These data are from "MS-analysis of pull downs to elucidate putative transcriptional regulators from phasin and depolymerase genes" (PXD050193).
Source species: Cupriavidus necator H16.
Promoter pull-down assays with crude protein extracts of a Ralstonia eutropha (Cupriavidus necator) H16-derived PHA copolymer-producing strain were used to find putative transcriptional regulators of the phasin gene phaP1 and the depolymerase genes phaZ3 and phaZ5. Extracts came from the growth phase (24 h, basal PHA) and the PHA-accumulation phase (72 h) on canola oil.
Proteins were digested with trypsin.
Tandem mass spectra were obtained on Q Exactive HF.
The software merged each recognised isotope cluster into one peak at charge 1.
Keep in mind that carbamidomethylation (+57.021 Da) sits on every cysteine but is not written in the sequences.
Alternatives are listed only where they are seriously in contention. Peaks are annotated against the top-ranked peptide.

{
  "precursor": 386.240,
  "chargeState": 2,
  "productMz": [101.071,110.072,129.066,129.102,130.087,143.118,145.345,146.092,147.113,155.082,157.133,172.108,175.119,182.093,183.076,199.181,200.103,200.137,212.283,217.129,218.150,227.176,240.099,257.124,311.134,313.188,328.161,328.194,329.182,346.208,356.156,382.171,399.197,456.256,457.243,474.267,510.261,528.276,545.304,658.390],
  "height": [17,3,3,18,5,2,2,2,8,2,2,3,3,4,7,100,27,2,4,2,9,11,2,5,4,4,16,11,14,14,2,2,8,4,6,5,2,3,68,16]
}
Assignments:
101.07 Q immonium
129.10 y(1)-H2O
130.09 y(1)-NH3
147.11 y(1)
172.11 internal-AQ-CO
199.18 a(2)
200.10 internal-AQ
200.14 y(2)-H2O
218.15 y(2)
227.18 b(2)
257.12 internal-QQ
313.19 internal-IAQ
328.16 internal-AQQ
329.18 y(3)-NH3
346.21 y(3)
399.20 internal-AQQA
456.26 y(4)-H2O
457.24 y(4)-NH3
474.27 y(4)
528.28 y(5)-NH3
545.30 y(5)
658.39 y(6)
Peptide call: LIAQQAK
Estimated probability: 99%
PTMs: none
Monoisotopic mass: 770.4650 Da
Share of listed intensity explained: 86%
Protein: DNA topoisomerase (topB, Q0K5G1)
Neutral mass: 770.465 Da
Order not shown by the fragments: none